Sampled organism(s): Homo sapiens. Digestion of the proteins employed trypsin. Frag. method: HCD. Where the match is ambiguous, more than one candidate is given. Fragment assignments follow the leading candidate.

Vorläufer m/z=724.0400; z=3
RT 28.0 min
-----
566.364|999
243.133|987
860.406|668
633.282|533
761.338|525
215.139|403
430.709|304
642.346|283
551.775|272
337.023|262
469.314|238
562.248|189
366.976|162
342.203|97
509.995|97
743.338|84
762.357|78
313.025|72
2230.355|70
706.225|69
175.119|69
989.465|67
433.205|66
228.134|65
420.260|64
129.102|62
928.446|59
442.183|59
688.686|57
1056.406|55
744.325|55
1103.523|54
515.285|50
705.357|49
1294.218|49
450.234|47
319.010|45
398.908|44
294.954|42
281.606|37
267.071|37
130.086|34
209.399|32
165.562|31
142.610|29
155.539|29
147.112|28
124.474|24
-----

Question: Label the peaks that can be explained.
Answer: {"y1": 175.119, "y3": 433.205, "y4": 562.248, "y5": 633.282, "y6": 761.338, "y7": 860.406, "y7^2": 430.709, "y8": 989.465, "y9^2": 551.775, "b5^2": 342.203, "y6-18": 743.338, "y6-17": 744.325}

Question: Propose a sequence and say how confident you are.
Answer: RRQEIEQKLEVQAEEER [highly likely]

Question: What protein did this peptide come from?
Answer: Pinin (PNN, Q9H307), residues 169 to 185.

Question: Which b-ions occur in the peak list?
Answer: b5.